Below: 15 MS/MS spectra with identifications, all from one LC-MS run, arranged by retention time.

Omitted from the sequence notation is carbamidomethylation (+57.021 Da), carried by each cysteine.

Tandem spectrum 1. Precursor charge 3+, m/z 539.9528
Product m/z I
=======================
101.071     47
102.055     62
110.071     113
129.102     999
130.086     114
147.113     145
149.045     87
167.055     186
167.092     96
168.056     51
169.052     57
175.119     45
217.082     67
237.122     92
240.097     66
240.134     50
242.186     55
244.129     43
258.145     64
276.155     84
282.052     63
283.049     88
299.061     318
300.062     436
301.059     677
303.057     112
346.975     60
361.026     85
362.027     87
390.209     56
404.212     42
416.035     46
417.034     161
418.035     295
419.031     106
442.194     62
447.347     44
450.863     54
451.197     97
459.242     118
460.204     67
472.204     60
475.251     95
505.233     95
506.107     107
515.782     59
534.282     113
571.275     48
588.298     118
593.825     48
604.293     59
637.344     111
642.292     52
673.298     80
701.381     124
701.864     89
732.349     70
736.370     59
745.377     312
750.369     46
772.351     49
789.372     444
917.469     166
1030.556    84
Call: KSESGVLKGQEAQEK (secure, 99%)
Fragment ions: 147.113 [y1], 276.155 [y2], 404.212 [y3], 475.251 [y4], 604.293 [y5], 732.349 [y6], 789.372 [y7], 917.469 [y8], 459.242 [y8^2], 1030.556 [y9], 515.782 [y9^2], 593.825 [y11^2], 637.344 [y12^2], 701.864 [y13^2], 745.377 [y14^2], 588.298 [b6], 701.381 [b7], 736.370 [b14^2], 129.102 [y1-18], 130.086 [y1-17], 258.145 [y2-18], 772.351 [y7-17], 472.204 [b5-17], 571.275 [b6-17], 534.282 [precursor-17^3], 244.129 [internal SGV], 101.071 [Imm-Q], 102.055 [Imm-E]

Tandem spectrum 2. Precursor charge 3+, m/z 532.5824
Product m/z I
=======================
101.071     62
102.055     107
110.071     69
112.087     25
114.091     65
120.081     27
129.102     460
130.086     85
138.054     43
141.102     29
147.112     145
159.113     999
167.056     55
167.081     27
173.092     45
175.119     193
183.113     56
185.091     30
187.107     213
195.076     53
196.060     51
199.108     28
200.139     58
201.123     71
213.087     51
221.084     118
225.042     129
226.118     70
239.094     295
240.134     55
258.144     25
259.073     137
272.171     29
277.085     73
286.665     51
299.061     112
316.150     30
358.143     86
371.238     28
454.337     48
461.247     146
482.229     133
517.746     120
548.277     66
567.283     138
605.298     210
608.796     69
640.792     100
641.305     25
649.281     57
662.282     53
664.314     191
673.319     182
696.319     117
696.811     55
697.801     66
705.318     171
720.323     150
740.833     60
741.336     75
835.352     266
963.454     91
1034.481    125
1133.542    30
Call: SVEM[+15.9949]VAKDDGSGQTR (secure, 99%)
Fragment ions: 175.119 [y1], 461.247 [y4], 548.277 [y5], 605.298 [y6], 720.323 [y7], 835.352 [y8], 963.454 [y9], 482.229 [y9^2], 1034.481 [y10], 517.746 [y10^2], 1133.542 [y11], 567.283 [y11^2], 640.792 [y12^2], 705.318 [y13^2], 187.107 [b2], 316.150 [b3], 608.796 [y12-64^2], 673.319 [y13-64^2], 696.319 [y13-18^2], 696.811 [y13-17^2], 159.113 [a2], 200.139 [internal AK], 259.073 [internal EM[+15.9949]-18], 277.085 [internal EM[+15.9949]], 101.071 [Imm-Q], 102.055 [Imm-E], 112.087 [Imm-R-17]

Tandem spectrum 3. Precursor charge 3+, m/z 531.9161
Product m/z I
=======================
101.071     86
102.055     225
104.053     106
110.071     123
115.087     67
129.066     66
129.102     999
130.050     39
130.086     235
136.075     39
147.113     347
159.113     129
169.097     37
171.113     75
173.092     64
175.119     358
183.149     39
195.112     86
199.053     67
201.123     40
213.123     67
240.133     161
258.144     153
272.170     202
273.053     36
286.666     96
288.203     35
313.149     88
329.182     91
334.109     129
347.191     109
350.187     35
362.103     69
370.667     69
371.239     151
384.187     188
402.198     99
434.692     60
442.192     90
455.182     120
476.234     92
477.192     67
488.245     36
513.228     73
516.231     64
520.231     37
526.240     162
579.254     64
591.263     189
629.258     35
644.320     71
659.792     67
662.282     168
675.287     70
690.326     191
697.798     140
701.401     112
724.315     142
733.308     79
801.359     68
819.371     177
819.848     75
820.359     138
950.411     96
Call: KEEEKMEVDEAEK (secure, 99%)
Fragment ions: 147.113 [y1], 347.191 [y3], 476.234 [y4], 591.263 [y5], 690.326 [y6], 819.371 [y7], 950.411 [y8], 258.144 [b2], 516.231 [b4], 644.320 [b5], 659.792 [b11^2], 724.315 [b12^2], 129.102 [y1-18], 130.086 [y1-17], 329.182 [y3-18], 801.359 [y7-18], 240.133 [b2-18], 526.240 [precursor-17^3], 102.055 [Imm-E], 104.053 [Imm-M]

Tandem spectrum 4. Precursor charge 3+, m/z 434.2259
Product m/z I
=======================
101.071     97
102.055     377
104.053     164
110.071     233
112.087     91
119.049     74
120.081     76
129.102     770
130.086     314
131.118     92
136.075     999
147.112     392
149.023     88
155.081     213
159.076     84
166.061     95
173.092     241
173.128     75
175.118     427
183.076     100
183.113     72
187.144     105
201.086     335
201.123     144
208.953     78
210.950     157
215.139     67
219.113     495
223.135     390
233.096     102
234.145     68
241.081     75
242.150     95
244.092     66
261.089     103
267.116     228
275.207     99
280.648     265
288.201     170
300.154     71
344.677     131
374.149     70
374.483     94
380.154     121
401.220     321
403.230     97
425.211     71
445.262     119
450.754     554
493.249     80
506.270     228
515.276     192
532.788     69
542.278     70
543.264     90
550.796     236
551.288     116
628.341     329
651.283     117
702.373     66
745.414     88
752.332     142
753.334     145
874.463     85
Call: EAAEVLQN[+0.9840]NRR (secure, 98%)
Fragment ions: 175.118 [y1], 445.262 [y3], 223.135 [y3^2], 280.648 [y4^2], 344.677 [y5^2], 401.220 [y6^2], 450.754 [y7^2], 515.276 [y8^2], 550.796 [y9^2], 201.086 [b2], 543.264 [y4-17], 506.270 [y8-18^2], 542.278 [y9-17^2], 183.076 [b2-18], 102.055 [a1], 173.092 [a2], 300.154 [internal AEV], 101.071 [Imm-Q], 112.087 [Imm-R-17]

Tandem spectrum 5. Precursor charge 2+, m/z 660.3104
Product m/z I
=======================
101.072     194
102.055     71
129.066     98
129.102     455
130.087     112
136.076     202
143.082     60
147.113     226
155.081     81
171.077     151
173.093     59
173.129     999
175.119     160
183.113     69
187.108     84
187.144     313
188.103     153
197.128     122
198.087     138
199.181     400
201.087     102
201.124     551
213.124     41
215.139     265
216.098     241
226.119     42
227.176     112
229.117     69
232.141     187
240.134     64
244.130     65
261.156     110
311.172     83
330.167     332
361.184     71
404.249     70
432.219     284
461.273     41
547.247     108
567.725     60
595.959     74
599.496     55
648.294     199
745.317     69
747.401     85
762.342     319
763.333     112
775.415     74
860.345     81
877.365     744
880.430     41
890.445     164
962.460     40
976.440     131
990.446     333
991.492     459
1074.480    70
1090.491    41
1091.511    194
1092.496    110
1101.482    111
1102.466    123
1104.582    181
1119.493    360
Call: TVEIN[+0.9840]NTDAEGR (probable, 90%); TVEINN[+0.9840]TDAEGR (outside chance, 10%)
Fragment ions (first sequence): 175.119 [y1], 232.141 [y2], 361.184 [y3], 432.219 [y4], 547.247 [y5], 648.294 [y6], 762.342 [y7], 877.365 [y8], 990.446 [y9], 1119.493 [y10], 201.124 [b2], 330.167 [b3], 745.317 [y7-17], 860.345 [y8-17], 1101.482 [y10-18], 1102.466 [y10-17], 183.113 [b2-18], 173.129 [a2], 173.093 [internal AE-28], 188.103 [internal NT-28], 198.087 [internal NT-18], 201.087 [internal AE], 216.098 [internal NT], 229.117 [internal VE], 102.055 [Imm-E]

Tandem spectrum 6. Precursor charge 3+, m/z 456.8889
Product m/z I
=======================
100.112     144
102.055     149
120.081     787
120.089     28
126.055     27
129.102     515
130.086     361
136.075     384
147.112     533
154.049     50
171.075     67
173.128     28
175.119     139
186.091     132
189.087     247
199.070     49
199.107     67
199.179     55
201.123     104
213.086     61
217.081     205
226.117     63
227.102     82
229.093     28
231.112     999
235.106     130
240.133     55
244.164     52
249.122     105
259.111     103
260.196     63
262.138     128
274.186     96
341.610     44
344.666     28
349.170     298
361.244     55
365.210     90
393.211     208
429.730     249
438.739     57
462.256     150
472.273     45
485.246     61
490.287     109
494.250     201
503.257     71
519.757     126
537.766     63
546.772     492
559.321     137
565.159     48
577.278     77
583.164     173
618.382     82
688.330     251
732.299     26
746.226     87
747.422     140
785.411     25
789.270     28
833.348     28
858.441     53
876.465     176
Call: EFSEEEKETLK (secure, 99%)
Fragment ions: 147.112 [y1], 260.196 [y2], 361.244 [y3], 490.287 [y4], 618.382 [y5], 747.422 [y6], 876.465 [y7], 438.739 [y7^2], 503.257 [y8^2], 546.772 [y9^2], 129.102 [y1-18], 130.086 [y1-17], 472.273 [y4-18], 365.210 [y6-18^2], 429.730 [y7-18^2], 494.250 [y8-18^2], 537.766 [y9-18^2], 102.055 [a1], 249.122 [a2], 189.087 [internal SE-28], 199.070 [internal SE-18], 217.081 [internal SE], 235.106 [internal FS], 120.081 [Imm-F]

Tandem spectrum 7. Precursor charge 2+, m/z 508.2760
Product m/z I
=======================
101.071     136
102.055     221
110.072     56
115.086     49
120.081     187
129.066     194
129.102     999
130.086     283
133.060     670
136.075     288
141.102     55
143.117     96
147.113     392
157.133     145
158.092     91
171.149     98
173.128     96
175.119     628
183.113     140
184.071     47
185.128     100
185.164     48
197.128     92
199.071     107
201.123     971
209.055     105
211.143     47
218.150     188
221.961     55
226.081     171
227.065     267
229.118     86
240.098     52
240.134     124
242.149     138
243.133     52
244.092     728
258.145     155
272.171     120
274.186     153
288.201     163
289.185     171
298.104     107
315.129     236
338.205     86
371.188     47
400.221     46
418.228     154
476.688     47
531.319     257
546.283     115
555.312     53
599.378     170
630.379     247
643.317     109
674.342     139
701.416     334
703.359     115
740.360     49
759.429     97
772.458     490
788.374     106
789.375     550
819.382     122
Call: DQAAVIEAAK (secure, 99%)
Fragment ions: 147.113 [y1], 218.150 [y2], 289.185 [y3], 418.228 [y4], 531.319 [y5], 630.379 [y6], 701.416 [y7], 772.458 [y8], 244.092 [b2], 315.129 [b3], 129.102 [y1-18], 130.086 [y1-17], 201.123 [y2-17], 400.221 [y4-18], 226.081 [b2-18], 227.065 [b2-17], 298.104 [b3-17], 242.149 [internal AAV], 101.071 [Imm-Q], 102.055 [Imm-E]

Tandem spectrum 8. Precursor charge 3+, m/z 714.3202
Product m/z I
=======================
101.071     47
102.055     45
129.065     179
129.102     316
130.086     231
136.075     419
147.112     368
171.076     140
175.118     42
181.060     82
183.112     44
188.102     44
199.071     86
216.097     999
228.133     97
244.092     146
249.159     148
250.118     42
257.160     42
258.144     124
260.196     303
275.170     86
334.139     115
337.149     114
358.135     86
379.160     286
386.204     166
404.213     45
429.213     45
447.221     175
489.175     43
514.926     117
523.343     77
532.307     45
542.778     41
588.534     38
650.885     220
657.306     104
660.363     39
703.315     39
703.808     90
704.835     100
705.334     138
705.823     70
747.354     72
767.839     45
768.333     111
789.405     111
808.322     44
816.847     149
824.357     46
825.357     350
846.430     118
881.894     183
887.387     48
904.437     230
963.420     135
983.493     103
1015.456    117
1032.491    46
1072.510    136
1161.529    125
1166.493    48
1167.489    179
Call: TNYINENMEQN[+0.9840]EQKEQK (secure, 98%)
Fragment ions: 147.112 [y1], 275.170 [y2], 404.213 [y3], 532.307 [y4], 660.363 [y5], 789.405 [y6], 904.437 [y7], 1032.491 [y8], 1161.529 [y9], 703.808 [y11^2], 768.333 [y12^2], 825.357 [y13^2], 881.894 [y14^2], 963.420 [y15^2], 216.097 [b2], 379.160 [b3], 129.102 [y1-18], 130.086 [y1-17], 257.160 [y2-18], 258.144 [y2-17], 386.204 [y3-18], 1015.456 [y8-17], 816.847 [y13-17^2], 199.071 [b2-17], 188.102 [a2], 228.133 [internal IN], 244.092 [internal NE], 358.135 [internal NEN], 489.175 [internal NENM], 101.071 [Imm-Q], 102.055 [Imm-E], 136.075 [Imm-Y]

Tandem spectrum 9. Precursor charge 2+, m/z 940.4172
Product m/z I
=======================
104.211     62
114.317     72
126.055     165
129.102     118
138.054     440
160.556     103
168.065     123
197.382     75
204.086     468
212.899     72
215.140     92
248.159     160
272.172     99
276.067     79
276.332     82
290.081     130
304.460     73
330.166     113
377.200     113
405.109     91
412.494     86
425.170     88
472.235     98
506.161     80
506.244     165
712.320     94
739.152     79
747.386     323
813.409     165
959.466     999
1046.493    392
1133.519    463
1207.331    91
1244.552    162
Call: ITN[+0.9840]CEQSSPDGALEETK (secure, 98%)
Fragment ions: 248.159 [y2], 377.200 [y3], 506.244 [y4], 747.386 [y7], 959.466 [y9], 1046.493 [y10], 1133.519 [y11], 215.140 [b2], 330.166 [b3], 129.102 [y1-18], 1244.552 [y12-17], 290.081 [internal CE], 405.109 [internal N[+0.9840]CE]

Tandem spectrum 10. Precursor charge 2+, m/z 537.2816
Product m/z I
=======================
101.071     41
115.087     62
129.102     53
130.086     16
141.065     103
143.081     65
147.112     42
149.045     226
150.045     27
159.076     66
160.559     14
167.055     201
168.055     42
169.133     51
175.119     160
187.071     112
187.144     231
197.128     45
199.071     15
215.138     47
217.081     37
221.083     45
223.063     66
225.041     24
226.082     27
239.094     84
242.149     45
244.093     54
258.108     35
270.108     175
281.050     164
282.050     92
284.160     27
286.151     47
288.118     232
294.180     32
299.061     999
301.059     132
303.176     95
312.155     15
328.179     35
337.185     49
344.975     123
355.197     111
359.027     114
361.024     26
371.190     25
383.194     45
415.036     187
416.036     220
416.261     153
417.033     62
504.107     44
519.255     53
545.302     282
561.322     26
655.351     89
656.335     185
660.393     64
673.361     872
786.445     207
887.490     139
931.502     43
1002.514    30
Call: ADTIQELQR (secure, 99%)
Fragment ions: 175.119 [y1], 303.176 [y2], 416.261 [y3], 545.302 [y4], 673.361 [y5], 337.185 [y5^2], 786.445 [y6], 887.490 [y7], 1002.514 [y8], 187.071 [b2], 288.118 [b3], 286.151 [y2-17], 655.351 [y5-18], 656.335 [y5-17], 328.179 [y5-18^2], 270.108 [b3-18], 383.194 [b4-18], 159.076 [a2], 187.144 [internal TI-28], 197.128 [internal TI-18], 199.071 [internal DT-18], 215.138 [internal TI], 217.081 [internal DT], 242.149 [internal IQ], 258.108 [internal QE], 371.190 [internal IQE], 101.071 [Imm-Q]

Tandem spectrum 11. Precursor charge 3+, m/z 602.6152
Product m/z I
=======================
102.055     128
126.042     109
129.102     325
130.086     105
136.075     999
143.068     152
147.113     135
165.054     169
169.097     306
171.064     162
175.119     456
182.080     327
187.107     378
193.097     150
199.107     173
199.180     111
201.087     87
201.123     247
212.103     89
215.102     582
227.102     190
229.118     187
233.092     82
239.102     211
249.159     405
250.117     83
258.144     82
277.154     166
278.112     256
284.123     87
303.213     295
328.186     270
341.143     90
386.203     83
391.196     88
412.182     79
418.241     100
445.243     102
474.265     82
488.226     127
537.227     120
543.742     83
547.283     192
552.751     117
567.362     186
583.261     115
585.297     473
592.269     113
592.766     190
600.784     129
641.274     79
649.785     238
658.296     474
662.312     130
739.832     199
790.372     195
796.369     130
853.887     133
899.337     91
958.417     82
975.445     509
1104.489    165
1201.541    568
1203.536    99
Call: VDLYNPEGQQDQ[+0.9840]DRK (secure, 99%)
Fragment ions: 147.113 [y1], 303.213 [y2], 418.241 [y3], 547.283 [y4], 662.312 [y5], 790.372 [y6], 975.445 [y8], 488.226 [y8^2], 1104.489 [y9], 552.751 [y9^2], 1201.541 [y10], 658.296 [y11^2], 739.832 [y12^2], 796.369 [y13^2], 853.887 [y14^2], 215.102 [b2], 328.186 [b3], 129.102 [y1-18], 130.086 [y1-17], 958.417 [y8-17], 543.742 [y9-18^2], 592.269 [y10-18^2], 592.766 [y10-17^2], 649.785 [y11-17^2], 187.107 [a2], 199.107 [internal PE-28], 201.123 [internal DL-28], 212.103 [internal NP], 227.102 [internal PE], 229.118 [internal DL], 249.159 [internal LY-28], 250.117 [internal YN-28], 277.154 [internal LY], 278.112 [internal YN], 284.123 [internal PEG], 341.143 [internal NPE], 391.196 [internal LYN], 412.182 [internal PEGQ], 102.055 [Imm-E], 136.075 [Imm-Y]

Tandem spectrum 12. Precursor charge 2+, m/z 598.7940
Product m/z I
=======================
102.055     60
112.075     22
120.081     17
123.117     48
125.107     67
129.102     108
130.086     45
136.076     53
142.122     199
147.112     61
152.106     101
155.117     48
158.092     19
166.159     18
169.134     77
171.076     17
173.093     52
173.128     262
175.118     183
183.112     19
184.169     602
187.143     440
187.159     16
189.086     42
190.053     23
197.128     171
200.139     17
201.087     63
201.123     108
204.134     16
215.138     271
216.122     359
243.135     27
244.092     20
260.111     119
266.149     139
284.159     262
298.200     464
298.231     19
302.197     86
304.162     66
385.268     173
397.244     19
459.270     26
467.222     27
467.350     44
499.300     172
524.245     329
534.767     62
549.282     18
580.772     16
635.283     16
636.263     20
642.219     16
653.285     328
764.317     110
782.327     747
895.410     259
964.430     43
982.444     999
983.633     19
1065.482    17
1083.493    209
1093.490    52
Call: LTSIEEGYER (secure, 99%)
Fragment ions: 175.118 [y1], 304.162 [y2], 467.222 [y3], 524.245 [y4], 653.285 [y5], 782.327 [y6], 895.410 [y7], 982.444 [y8], 1083.493 [y9], 215.138 [b2], 158.092 [y1-17], 635.283 [y5-18], 636.263 [y5-17], 764.317 [y6-18], 964.430 [y8-18], 1065.482 [y9-18], 197.128 [b2-18], 284.159 [b3-18], 397.244 [b4-18], 187.143 [a2], 171.076 [internal TS-18], 173.128 [internal SI-28], 183.112 [internal SI-18], 189.086 [internal TS], 201.123 [internal SI], 243.135 [internal IE], 102.055 [Imm-E], 136.076 [Imm-Y]

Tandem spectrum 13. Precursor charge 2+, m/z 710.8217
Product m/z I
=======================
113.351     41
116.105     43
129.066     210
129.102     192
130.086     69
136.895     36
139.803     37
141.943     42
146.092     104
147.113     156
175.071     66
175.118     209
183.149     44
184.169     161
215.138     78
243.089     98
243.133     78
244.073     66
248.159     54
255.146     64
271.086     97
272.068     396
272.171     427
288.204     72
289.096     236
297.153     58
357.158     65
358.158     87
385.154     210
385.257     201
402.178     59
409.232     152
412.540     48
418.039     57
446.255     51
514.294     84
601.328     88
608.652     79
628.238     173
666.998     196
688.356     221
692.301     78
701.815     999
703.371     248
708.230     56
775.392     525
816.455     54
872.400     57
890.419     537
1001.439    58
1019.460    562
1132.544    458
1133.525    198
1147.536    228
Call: QCLEDSSSEIPR (secure, 99%)
Fragment ions: 175.118 [y1], 272.171 [y2], 385.257 [y3], 514.294 [y4], 601.328 [y5], 688.356 [y6], 775.392 [y7], 890.419 [y8], 1019.460 [y9], 1132.544 [y10], 289.096 [b2], 402.178 [b3], 255.146 [y2-17], 872.400 [y8-18], 271.086 [b2-18], 272.068 [b2-17], 385.154 [b3-17], 628.238 [b5-18], 701.815 [precursor-18^2], 175.071 [internal SS], 215.138 [internal LE-28], 243.133 [internal LE], 358.158 [internal LED]

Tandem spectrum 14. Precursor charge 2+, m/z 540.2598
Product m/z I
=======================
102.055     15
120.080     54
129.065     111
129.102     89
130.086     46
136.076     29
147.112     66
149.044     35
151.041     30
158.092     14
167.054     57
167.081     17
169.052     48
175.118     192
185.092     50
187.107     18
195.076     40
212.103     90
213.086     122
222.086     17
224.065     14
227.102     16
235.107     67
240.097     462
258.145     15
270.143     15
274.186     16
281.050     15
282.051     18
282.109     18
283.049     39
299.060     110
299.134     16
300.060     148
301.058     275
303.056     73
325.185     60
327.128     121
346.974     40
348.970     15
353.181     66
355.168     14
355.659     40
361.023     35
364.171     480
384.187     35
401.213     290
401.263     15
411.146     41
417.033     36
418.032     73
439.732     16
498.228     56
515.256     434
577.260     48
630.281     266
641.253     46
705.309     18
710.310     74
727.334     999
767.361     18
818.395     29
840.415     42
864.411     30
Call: [-17.0265]-QQLPDNPER (secure, 99%)
Fragment ions: 175.118 [y1], 401.213 [y3], 515.256 [y4], 630.281 [y5], 727.334 [y6], 364.171 [y6^2], 840.415 [y7], 240.097 [b2], 353.181 [b3], 158.092 [y1-17], 384.187 [y3-17], 498.228 [y4-17], 710.310 [y6-17], 355.168 [y6-18^2], 355.659 [y6-17^2], 222.086 [b2-18], 212.103 [a2], 325.185 [a3], 185.092 [internal PD-28], 213.086 [internal PD], 227.102 [internal PE], 327.128 [internal PDN], 102.055 [Imm-E]

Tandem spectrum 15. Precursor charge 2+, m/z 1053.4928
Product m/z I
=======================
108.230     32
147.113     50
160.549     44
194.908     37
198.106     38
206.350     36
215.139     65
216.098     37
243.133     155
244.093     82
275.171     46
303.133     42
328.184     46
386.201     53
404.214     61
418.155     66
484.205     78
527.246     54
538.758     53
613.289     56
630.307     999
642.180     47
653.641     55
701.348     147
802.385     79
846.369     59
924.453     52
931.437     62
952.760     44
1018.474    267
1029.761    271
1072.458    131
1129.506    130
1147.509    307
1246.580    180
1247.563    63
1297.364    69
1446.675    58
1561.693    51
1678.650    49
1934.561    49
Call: LESSQDSLVQ[+0.9840]SETAPEEQK (secure, 99%)
Fragment ions: 147.113 [y1], 275.171 [y2], 404.214 [y3], 630.307 [y5], 701.348 [y6], 802.385 [y7], 931.437 [y8], 1018.474 [y9], 1147.509 [y10], 1246.580 [y11], 1446.675 [y13], 243.133 [b2], 386.201 [y3-18], 613.289 [y5-17], 1129.506 [y10-18], 527.246 [b5-18], 215.139 [a2], 216.098 [internal SQ], 244.093 [internal QD], 418.155 [internal SSQD], 484.205 [internal PEEQ]

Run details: The material is from Homo sapiens. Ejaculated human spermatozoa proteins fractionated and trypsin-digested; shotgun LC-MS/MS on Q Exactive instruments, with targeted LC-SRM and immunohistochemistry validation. Cleaved with trypsin. The technique used to fragment the peptides was HCD.